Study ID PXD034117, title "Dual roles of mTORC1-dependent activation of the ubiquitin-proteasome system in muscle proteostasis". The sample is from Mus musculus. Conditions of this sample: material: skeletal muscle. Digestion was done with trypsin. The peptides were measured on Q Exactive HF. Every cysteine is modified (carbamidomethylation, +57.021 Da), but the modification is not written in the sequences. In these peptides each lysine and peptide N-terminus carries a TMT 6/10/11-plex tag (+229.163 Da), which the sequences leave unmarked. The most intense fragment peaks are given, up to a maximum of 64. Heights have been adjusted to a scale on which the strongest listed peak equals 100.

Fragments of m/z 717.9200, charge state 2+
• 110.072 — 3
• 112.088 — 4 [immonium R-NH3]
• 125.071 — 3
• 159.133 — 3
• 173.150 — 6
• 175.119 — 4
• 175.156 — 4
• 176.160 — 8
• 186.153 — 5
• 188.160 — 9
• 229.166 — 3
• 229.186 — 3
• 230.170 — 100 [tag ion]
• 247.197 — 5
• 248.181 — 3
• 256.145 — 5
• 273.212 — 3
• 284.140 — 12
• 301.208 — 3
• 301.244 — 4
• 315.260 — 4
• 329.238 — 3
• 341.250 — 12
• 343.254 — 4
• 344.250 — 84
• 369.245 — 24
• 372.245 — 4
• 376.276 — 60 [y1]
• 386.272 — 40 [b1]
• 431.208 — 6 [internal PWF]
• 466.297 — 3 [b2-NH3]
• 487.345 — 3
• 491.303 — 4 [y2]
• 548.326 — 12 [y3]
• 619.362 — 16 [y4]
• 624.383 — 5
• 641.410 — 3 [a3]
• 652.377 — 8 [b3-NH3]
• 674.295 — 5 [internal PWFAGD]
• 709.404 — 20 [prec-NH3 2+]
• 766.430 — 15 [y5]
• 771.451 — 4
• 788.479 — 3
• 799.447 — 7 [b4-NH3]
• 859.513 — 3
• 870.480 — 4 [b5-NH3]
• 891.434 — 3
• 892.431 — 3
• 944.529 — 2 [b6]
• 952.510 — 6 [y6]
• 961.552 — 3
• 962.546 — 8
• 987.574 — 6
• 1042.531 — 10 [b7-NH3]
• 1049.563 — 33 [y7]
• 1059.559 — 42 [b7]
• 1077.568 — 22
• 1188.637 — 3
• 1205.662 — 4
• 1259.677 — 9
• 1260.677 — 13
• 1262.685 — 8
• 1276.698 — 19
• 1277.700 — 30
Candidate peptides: {"RPWFAGDK": "99%"}
PTMs: only the fixed ones
Calculated mass: 1433.8185 Da
Share of listed intensity explained: 52%
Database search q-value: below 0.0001